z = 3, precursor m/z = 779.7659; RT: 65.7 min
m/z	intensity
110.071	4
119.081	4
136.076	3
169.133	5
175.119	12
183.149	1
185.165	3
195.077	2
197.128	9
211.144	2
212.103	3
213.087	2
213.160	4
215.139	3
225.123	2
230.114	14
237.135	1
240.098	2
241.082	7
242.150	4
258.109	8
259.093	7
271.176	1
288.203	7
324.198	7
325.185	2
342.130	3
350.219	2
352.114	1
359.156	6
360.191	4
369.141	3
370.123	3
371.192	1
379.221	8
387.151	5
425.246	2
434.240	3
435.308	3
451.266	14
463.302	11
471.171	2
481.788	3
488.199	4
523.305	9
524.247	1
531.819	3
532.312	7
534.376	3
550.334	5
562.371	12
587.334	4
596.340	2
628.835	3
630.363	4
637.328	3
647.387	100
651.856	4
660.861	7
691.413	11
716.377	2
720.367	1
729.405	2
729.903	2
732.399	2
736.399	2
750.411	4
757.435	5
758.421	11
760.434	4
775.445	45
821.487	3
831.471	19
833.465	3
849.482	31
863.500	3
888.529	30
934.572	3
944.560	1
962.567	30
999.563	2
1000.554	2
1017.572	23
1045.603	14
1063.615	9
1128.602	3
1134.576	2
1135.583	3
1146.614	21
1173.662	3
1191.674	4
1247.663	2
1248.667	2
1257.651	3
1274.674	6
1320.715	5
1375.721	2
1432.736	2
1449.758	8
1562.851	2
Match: VLLHVESALTQEEIQPVYLR
Conf.: almost certain, 99%
Modifications: none; Molecular formula: C106H173N27O32; Error: +0.8 ppm; Bond coverage: 16 of 19; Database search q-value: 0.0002; Order taken from the database: V1-L2, L3-H4, S7-A8
Labelled peaks: immonium H 110.071 | immonium Y 136.076 | internal PV-CO 169.133 | y1 175.119 | a2 185.165 | internal PV 197.128 | internal TQ-H2O 212.103 | b2 213.160 | internal LT 215.139 | internal TQ 230.114 | internal HV 237.135 | internal QE-H2O 240.098 | internal EE-H2O 241.082 | internal IQ 242.150 | internal QE 258.109 | internal EE 259.093 | y2-NH3 271.176 | y2 288.203 | y5 2+ 324.198 | internal QPV 325.185 | internal LHV 350.219 | internal TQE 359.156 | internal PVY 360.191 | internal QEE-H2O 369.141 | internal EIQ 371.192 | internal QEE 387.151 | b8 2+ 425.246 | y3-NH3 434.240 | a4 435.308 | y3 451.266 | b4 463.302 | b9 2+ 481.788 | internal TQEE 488.199 | b10-H2O 2+ 523.305 | b10 2+ 532.312 | a5 534.376 | y4 550.334 | b5 562.371 | b11-H2O 2+ 587.334 | b11 2+ 596.340 | y10-H2O 2+ 628.835 | y5-NH3 630.363 | y5 647.387 | b12-H2O 2+ 651.856 | b12 2+ 660.861 | b6 691.413 | b13-H2O 2+ 716.377 | y12-NH3 2+ 736.399 | y6-NH3 758.421 | b7-H2O 760.434 | y6 775.445 | a8 821.487 | b8-H2O 831.471 | b8 849.482 | y7 888.529 | a9 934.572 | b9-H2O 944.560 | b9 962.567 | y8-H2O 999.563 | y8-NH3 1000.554 | y8 1017.572 | b10-H2O 1045.603 | b10 1063.615 | y9-H2O 1128.602 | y9 1146.614 | b11-H2O 1173.662 | b11 1191.674 | y10-NH3 1257.651 | y10 1274.674 | b12 1320.715 | y11 1375.721 | b13-NH3 1432.736 | b13 1449.758 | b14 1562.851

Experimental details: Proteins were proteolysed with trypsin. Fragmentation: HCD; instrument: Orbitrap Exploris 480.